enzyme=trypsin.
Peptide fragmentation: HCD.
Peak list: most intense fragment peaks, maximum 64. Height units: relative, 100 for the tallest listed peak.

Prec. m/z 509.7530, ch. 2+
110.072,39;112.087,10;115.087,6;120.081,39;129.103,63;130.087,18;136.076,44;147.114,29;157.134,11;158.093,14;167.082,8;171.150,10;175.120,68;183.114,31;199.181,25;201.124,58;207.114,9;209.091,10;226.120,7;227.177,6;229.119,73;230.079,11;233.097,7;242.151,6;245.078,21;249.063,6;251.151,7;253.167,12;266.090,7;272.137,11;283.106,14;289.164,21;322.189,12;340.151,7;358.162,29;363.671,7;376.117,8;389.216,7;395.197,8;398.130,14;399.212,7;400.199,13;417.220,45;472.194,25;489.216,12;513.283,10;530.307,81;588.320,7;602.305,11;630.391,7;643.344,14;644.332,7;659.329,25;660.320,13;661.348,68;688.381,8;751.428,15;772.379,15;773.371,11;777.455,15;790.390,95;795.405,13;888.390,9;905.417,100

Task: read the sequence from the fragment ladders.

A precursor at m/z 509.7530 with charge 2+ means a neutral mass of 1017.491 Da.

Stepping through the y ions from the C-terminus, beginning from water plus a proton (19.018):
y1 175.120: +156.102 = R
y2 289.164: +114.044 = N
y3 417.220: +128.056 = Q
y4 530.307: +113.087 = L/I
y5 661.348: +131.041 = M
y6 790.390: +129.042 = E
y7 905.417: +115.027 = D
Beyond the last y ion, up to the whole peptide (MH+): 113.08 = L/I

b series, N-terminal residue first, counted from a proton (1.007):
b2 229.119: +228.112 = a gap that may be D + L/I, or E + V, or M + P (this step gives no order)
b3 358.162: +129.043 = E

Sequence matched: LDEMLQNR (theoretical mass 1017.491 Da). Caveat: nothing in these steps tells L from I.

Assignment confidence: 99%
Peak identities:
175.120: y1
289.164: y2
417.220: y3
530.307: y4
661.348: y5
790.390: y6
905.417: y7
229.119: b2
358.162: b3
158.093: y1-NH3
272.137: y2-NH3
399.212: y3-H2O
400.199: y3-NH3
513.283: y4-NH3
772.379: y6-H2O
773.371: y6-NH3
888.390: y7-NH3
340.151: b3-H2O
201.124: a2
242.151: int. LQ
245.078: int. DE
376.117: int. DEM
112.087: immonium R-NH3